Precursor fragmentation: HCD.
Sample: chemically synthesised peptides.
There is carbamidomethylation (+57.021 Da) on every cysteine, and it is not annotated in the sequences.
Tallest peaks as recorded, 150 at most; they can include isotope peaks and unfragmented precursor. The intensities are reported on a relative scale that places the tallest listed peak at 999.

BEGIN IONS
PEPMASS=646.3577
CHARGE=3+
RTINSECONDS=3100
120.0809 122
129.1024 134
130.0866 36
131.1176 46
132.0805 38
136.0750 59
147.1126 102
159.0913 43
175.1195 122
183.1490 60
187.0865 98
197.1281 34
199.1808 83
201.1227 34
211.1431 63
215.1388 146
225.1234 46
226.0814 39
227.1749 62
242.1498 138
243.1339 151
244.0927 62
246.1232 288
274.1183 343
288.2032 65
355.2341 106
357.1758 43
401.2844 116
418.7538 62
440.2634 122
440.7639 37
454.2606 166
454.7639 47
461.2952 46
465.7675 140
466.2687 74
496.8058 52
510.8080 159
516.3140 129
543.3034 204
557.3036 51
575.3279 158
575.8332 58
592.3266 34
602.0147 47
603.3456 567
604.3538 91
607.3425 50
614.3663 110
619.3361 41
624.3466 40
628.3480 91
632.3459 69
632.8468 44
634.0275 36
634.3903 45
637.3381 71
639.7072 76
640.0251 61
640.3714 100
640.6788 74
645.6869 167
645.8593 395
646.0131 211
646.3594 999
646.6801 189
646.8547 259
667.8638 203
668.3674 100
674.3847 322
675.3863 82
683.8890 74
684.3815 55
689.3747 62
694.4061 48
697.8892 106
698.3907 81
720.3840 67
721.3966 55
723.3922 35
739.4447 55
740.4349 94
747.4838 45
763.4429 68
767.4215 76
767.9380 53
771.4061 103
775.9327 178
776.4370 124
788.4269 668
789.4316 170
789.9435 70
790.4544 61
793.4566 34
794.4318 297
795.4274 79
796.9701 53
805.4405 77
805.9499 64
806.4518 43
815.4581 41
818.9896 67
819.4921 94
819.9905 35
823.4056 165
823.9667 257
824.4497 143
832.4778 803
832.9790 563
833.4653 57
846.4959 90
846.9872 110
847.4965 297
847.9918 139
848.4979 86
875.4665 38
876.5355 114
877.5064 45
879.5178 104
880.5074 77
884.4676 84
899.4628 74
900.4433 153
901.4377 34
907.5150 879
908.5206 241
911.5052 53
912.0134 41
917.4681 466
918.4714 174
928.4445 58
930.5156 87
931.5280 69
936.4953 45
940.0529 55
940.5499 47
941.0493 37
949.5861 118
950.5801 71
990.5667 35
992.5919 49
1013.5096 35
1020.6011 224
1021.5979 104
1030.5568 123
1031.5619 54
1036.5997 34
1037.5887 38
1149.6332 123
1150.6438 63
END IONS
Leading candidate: SWLRPPGILENASDLLR
Match probability: 0.99
Chemical formula: C87H141N25O25 | Theoretical neutral mass: 1936.0530 Da | Order taken from the database: S1-W2, P5-G7
Identified fragments:
  159.09 imm. W
  175.12 y1
  199.18 internal IL-CO
  215.14 internal LE-CO
  225.12 internal LE-H2O
  226.08 internal EN-H2O
  227.17 internal IL
  243.13 internal LE
  244.09 internal EN
  246.12 a2
  274.12 b2
  288.20 y2
  357.18 internal LEN
  401.28 y3
  454.26 b8++
  454.76 b8++ isotope
  510.81 b9++
  516.31 y4
  543.30 b4
  575.33 b10++
  575.83 b10++ isotope
  603.35 y5
  604.35 y5 isotope
  607.34 internal PPGILE
  632.35 b11++
  632.85 b11++ isotope
  640.68 p-NH3+++
  646.36 p+++
  667.86 b12++
  668.37 b12++ isotope
  674.38 y6
  675.39 y6 isotope
  689.37 y13-NH3++
  697.89 y13++
  698.39 y13++ isotope
  720.38 b6-NH3
  767.42 y14-NH3++
  771.41 y7-NH3
  775.93 y14++
  776.44 y14++ isotope
  788.43 y7
  789.43 y7 isotope
  794.43 b7
  823.97 y15-NH3++
  832.48 y15++
  832.98 y15++ isotope
  879.52 a8
  899.46 y8-H2O
  900.44 y8-NH3
  907.52 b8
  908.52 b8 isotope
  917.47 y8
  918.47 y8 isotope
  1020.60 b9
  1021.60 b9 isotope
  1030.56 y9
  1031.56 y9 isotope
  1149.63 b10
  1150.64 b10 isotope